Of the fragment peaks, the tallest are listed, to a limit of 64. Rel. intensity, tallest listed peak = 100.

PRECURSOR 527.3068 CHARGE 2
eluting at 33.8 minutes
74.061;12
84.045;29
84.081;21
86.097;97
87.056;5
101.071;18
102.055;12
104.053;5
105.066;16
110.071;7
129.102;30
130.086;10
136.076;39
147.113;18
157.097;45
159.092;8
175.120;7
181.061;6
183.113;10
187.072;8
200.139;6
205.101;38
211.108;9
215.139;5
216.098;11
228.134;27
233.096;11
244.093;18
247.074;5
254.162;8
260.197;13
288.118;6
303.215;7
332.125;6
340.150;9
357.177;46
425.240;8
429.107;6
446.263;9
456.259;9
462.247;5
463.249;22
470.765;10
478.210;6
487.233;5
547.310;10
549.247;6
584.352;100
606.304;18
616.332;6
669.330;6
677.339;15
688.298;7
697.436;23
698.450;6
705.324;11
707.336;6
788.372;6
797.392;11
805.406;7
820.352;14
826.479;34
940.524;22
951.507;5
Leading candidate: INEIPRPSK, near certain, 99%
Modifications: none
Calculated monoisotopic mass: 1052.5978 Da
Intensity explained: 54%
Backbone bonds with an ion: 5 of 8
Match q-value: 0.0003
Source protein: Cytosol non-specific dipeptidase (PBR_1048, D8DSW7)
Location: 18-26
Species: Segatella baroniae
Marked peaks: {"y1": 147.113, "y5": 584.352, "y6": 697.436, "y7": 826.479, "y8": 940.524, "y8^2": 470.765, "b2": 228.134, "b3": 357.177, "y1-18": 129.102, "y1-17": 130.086, "y8-17^2": 462.247, "b2-17": 211.108, "b3-17": 340.150, "a2": 200.139, "int. NE-28": 216.098, "int. NE": 244.093, "int. PR": 254.162, "immonium E-18": 84.045, "immonium K-17": 84.081, "immonium L/I": 86.097, "immonium N": 87.056, "immonium E": 102.055}

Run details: organism=Segatella baroniae B14. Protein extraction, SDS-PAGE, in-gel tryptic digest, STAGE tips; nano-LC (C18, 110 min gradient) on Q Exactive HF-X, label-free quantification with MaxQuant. Sample details: strain: B14; material: cells; medium: M2-B. The proteins underwent trypsin digestion. Fragmentation type: HCD.